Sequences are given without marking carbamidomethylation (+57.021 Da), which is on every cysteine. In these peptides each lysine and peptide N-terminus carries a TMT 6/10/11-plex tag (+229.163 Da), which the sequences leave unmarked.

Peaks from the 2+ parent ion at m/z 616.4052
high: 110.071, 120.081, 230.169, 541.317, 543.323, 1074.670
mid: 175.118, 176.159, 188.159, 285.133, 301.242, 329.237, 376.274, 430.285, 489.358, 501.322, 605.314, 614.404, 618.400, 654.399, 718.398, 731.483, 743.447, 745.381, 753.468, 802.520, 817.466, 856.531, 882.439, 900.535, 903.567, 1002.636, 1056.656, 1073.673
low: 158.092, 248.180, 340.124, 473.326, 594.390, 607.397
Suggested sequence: VTALELK
Conf.: 99%
Modified residues: only the fixed ones
Explained intensity: 37%
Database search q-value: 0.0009
Protein match: Protein BRICK1 (NEMVEDRAFT_v1g187390, A7S9Z3)
Residues: 50-56
Organism: Nematostella vectensis
Order not shown by the fragments: none
Fragment ions:
  376.274 y1+
  489.358 y2+
  618.400 y3+
  731.483 y4+
  802.520 y5+
  903.567 y6+
  329.237 b1+
  430.285 b2+
  501.322 b3+
  614.404 b4+
  743.447 b5+
  856.531 b6+
  301.242 a1+
  473.326 a3+
  607.397 precursor-H2O++
  230.169 cleaved tag

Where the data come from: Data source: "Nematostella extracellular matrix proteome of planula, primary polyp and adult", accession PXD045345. Sample species: Nematostella vectensis. Experimental condition: material: decellularized mesoglea (extracellular matrix). Digestion enzyme: trypsin. Note that the instrument was Q Exactive.